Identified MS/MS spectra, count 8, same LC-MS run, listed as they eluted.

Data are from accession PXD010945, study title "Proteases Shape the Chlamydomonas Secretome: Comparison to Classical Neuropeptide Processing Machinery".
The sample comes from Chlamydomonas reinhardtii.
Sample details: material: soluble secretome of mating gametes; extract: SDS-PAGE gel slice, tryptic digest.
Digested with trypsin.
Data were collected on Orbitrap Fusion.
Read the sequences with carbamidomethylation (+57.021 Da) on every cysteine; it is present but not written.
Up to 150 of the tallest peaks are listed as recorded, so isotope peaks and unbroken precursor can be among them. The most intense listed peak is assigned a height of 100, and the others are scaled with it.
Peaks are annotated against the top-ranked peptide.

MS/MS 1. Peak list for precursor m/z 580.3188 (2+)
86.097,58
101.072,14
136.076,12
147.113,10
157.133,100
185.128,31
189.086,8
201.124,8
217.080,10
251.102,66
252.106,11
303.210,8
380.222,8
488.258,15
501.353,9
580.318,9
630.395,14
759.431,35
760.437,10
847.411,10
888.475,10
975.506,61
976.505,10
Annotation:
imm(L/I)	86.097
y1	147.113
a2	157.133
b2	185.128
internal-SE-CO	189.086
internal-LS	201.124
internal-SE	217.080
y2	303.210
y6²⁺	380.222
y8²⁺	488.258
y4	501.353
p²⁺	580.318
y5	630.395
y6	759.431
y6 13C	760.437
y7	888.475
y8	975.506
y8 13C	976.505
Call: ALSEEEVVRK
Confidence: 99%
Runners-up: none in contention
Modifications: none
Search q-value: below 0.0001

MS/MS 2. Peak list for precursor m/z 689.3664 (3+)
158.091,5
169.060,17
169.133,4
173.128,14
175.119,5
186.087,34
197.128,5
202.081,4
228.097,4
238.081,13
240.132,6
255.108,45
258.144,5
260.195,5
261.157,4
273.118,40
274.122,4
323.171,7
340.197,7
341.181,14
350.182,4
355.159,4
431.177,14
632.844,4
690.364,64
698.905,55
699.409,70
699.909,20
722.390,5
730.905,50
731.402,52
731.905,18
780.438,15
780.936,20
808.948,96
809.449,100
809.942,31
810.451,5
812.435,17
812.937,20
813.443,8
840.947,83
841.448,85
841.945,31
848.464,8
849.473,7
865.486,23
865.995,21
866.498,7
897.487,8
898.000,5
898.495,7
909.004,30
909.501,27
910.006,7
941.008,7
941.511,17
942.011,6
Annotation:
a2	158.091
b2-NH3	169.060
y1	175.119
b2	186.087
internal-SLG-H2O	240.132
b3-H2O	255.108
internal-SLG	258.144
b3	273.118
b3 13C	274.122
y11²⁺	632.844
y13-CH4SO²⁺	698.905
y13-CH4SO²⁺ 13C	699.409
y13-CH4SO²⁺ 13C2	699.909
y13-NH3²⁺	722.390
y13²⁺	730.905
y13²⁺ 13C	731.402
y13²⁺ 13C2	731.905
y14-CH4SO²⁺	780.438
y14-CH4SO²⁺ 13C	780.936
y15-CH4SO²⁺	808.948
y15-CH4SO²⁺ 13C	809.449
y14²⁺	812.435
y14²⁺ 13C	812.937
y14²⁺ 13C2	813.443
y15²⁺	840.947
y15²⁺ 13C	841.448
y15²⁺ 13C2	841.945
y8	848.464
y8 13C	849.473
y16-CH4SO²⁺	865.486
y16-CH4SO²⁺ 13C	865.995
y16-CH4SO²⁺ 13C2	866.498
y16²⁺	897.487
y17-CH4SO²⁺	909.004
y17-CH4SO²⁺ 13C	909.501
y17-CH4SO²⁺ 13C2	910.006
y17²⁺	941.008
Call: ANSLGYPVM[Oxidation]IRPSYVLGGR
Confidence: 90%
Runners-up: none in contention
Modifications: oxidation on M9
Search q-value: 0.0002

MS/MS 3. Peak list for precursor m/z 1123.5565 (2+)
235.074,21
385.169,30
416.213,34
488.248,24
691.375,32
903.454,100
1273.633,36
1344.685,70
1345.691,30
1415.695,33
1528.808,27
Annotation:
b2	235.074
internal-PASE	385.169
y4	416.213
internal-PDFK	488.248
y6	691.375
y8	903.454
y12	1273.633
y13	1344.685
y13 13C	1345.691
y14	1415.695
y15	1528.808
Call: SM[Oxidation]PASEVLAAGEALPDFKPDGK
Confidence: 90%
Runners-up: none in contention
Modifications: oxidation on M2
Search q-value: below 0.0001

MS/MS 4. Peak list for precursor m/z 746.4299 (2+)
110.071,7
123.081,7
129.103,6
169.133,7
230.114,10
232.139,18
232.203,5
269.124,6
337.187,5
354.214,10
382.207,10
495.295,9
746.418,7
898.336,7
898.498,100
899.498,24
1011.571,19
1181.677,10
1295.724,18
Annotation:
a2	169.133
y2	232.139
internal-PNG	269.124
internal-PNGL	382.207
y8	898.498
y8 13C	899.498
y9	1011.571
y11	1181.677
y12	1295.724
Call: VPNGLLPVIELDGR
Confidence: 90%
Runners-up: none in contention
Modifications: none
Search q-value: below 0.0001

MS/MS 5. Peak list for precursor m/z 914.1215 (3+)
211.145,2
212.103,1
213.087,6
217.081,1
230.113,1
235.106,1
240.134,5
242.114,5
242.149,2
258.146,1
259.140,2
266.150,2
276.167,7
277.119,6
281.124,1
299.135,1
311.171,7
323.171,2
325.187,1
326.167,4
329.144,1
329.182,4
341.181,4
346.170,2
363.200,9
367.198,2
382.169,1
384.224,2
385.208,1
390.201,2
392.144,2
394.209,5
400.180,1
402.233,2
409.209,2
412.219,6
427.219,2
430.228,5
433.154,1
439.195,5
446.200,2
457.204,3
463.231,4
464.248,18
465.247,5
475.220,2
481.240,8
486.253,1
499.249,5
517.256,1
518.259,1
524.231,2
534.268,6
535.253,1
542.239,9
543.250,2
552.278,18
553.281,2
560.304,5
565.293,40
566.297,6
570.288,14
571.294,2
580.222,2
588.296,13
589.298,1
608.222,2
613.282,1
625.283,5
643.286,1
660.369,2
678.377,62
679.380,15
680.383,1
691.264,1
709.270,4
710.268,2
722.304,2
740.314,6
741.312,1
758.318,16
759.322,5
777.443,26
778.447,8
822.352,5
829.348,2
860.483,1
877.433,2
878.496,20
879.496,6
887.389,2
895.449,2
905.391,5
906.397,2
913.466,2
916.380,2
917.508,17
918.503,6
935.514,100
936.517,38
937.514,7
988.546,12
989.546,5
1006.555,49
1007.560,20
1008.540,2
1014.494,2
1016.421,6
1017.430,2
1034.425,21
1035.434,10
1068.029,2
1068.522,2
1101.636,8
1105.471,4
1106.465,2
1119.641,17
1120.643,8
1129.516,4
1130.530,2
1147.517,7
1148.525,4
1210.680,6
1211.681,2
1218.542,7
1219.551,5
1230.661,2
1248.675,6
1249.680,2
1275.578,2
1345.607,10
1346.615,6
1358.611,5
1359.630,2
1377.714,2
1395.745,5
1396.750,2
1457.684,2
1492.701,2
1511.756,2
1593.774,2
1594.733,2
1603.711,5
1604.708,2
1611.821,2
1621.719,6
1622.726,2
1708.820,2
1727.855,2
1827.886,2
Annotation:
internal-ASA-H2O	212.103
internal-PD	213.087
internal-TD	217.081
internal-ASA	230.113
b3-H2O	240.134
internal-LAG	242.149
b3	258.146
y2-NH3	259.140
y2	276.167
internal-FE	277.119
internal-AGTV	329.182
b4-H2O	341.181
y3-NH3	346.170
y3	363.200
internal-FEL	390.201
internal-DFE	392.144
a5	402.233
b5-H2O	412.219
internal-PDLT	427.219
b5	430.228
internal-TDTD	433.154
y4	464.248
y4 13C	465.247
b6-H2O	499.249
b6	517.256
a7	560.304
y5	565.293
y5 13C	566.297
b7-H2O	570.288
b7-H2O 13C	571.294
b7	588.296
b7 13C	589.298
y6-H2O	660.369
y6	678.377
y6 13C	679.380
y6 13C2	680.383
y7	777.443
y7 13C	778.447
y8-H2O	860.483
y8	878.496
y8 13C	879.496
b10-H2O	895.449
y9-H2O	917.508
y9-H2O 13C	918.503
y9	935.514
y9 13C	936.517
y9 13C2	937.514
y10-H2O	988.546
y10-H2O 13C	989.546
y10	1006.555
y10 13C	1007.560
b11	1014.494
y20-H2O²⁺	1068.029
y20-H2O²⁺ 13C	1068.522
y11-H2O	1101.636
y11	1119.641
y11 13C	1120.643
b12	1129.516
b12 13C	1130.530
y12-H2O	1230.661
y12	1248.675
y12 13C	1249.680
b14	1345.607
b14 13C	1346.615
y13-H2O	1377.714
y13	1395.745
y13 13C	1396.750
b15	1492.701
b16-H2O	1603.711
b16-H2O 13C	1604.708
y15	1611.821
b16	1621.719
b16 13C	1622.726
y16-H2O	1708.820
y17	1827.886
Call: GLSTASAPDLTDTDFELAGTVLTTSTR
Confidence: 99%
Runners-up: none in contention
Modifications: none
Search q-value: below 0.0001

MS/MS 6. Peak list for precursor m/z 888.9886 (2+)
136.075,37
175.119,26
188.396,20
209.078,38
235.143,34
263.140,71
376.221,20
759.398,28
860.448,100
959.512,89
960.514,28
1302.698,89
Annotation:
imm(Y)	136.075
y1	175.119
a2	235.143
b2	263.140
b3	376.221
y7	759.398
y8	860.448
y9	959.512
y9 13C	960.514
y12	1302.698
Call: VYLVTELVTGGELLDR
Confidence: 90%
Runners-up: none in contention
Modifications: none
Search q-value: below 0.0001

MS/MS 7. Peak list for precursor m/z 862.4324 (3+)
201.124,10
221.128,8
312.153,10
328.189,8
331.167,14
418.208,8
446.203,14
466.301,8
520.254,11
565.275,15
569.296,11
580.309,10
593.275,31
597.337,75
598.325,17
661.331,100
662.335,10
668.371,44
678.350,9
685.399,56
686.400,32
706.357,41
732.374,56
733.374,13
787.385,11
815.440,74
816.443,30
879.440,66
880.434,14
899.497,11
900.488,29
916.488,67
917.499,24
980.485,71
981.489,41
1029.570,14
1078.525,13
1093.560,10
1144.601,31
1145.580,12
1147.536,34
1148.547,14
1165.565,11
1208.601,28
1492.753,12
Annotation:
internal-IS	201.124
internal-LVD	328.189
y5²⁺	331.167
a5	418.208
b5	446.203
a6	565.275
b6	593.275
y5-CH4SO	597.337
y5	661.331
y5 13C	662.335
y6-CH4SO	668.371
b7	706.357
y6	732.374
y6 13C	733.374
y7-CH4SO	815.440
y7-CH4SO 13C	816.443
y7	879.440
y8-CH4SO	916.488
y8-CH4SO 13C	917.499
y8	980.485
y8 13C	981.489
y9-CH4SO	1029.570
b11	1078.525
y9	1093.560
y10-CH4SO	1144.601
b12-H2O	1147.536
b12-H2O 13C	1148.547
b12	1165.565
y10	1208.601
b15	1492.753
Call: AGGPYFLGSDISLVDITFAPM[Oxidation]LER
Confidence: 90%
Runners-up: none in contention
Modifications: oxidation on M21
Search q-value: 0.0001

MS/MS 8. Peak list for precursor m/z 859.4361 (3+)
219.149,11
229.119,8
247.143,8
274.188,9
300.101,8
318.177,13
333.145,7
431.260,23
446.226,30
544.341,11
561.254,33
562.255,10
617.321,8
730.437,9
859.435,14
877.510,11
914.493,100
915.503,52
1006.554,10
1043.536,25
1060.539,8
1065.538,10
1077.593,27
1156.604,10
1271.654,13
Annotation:
a2	219.149
b2	247.143
y3	318.177
y4	431.260
y5	544.341
y7	730.437
p³⁺	859.435
y8	877.510
y9	1006.554
b10	1065.538
y10	1077.593
Call: FVGSNNYGLLM[Oxidation]STVAEFSVIINGK
Confidence: 90%
Runners-up: none in contention
Modifications: oxidation on M11
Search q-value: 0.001